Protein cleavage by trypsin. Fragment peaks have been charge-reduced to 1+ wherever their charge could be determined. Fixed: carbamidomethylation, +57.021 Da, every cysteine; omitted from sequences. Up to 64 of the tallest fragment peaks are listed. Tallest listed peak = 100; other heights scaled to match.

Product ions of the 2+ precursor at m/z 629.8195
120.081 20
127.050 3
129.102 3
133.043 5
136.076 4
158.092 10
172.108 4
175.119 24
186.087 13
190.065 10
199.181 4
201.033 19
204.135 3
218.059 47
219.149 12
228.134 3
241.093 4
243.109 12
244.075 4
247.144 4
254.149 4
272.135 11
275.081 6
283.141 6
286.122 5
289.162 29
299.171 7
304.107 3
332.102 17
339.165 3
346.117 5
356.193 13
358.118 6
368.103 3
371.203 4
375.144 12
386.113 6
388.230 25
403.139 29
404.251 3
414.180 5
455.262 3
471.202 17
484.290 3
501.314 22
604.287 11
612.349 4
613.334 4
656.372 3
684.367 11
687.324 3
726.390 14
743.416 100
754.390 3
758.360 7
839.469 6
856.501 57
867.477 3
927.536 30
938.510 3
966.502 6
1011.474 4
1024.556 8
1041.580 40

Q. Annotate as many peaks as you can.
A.
133.043	imm C(cam)
158.092	y1-NH3
175.119	y1
186.087	internal NA
190.065	a2
218.059	b2
228.134	internal IN
243.109	internal NQ
272.135	y2-NH3
275.081	internal CN
289.162	y2
299.171	internal NAI
304.107	a3
332.102	b3
346.117	internal CNA
356.193	internal INQ
371.203	y3-NH3
375.144	a4
386.113	b4-NH3
388.230	y3
403.139	b4
455.262	internal NQLV
484.290	y4-NH3
501.314	y4
612.349	y5-NH3
726.390	y6-NH3
743.416	y6
839.469	y7-NH3
856.501	y7
927.536	y8
1024.556	y9-NH3
1041.580	y9

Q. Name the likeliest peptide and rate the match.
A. GCNAINQLVNR [99%]

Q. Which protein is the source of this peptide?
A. COP9 signalosome complex subunit 6 (LOC118262675, A0A2H1WXD9, Spodoptera frugiperda), residues 313 to 323; the same sequence is also encoded elsewhere (other genes: 1).

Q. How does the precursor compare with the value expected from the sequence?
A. The deviation from the calculated m/z of 629.8197 is -0.3 ppm.

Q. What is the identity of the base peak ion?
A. At m/z 743.416: y6, corresponding to the last 6 residues (NQLVNR), charge 1+.

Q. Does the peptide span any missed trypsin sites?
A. None were missed.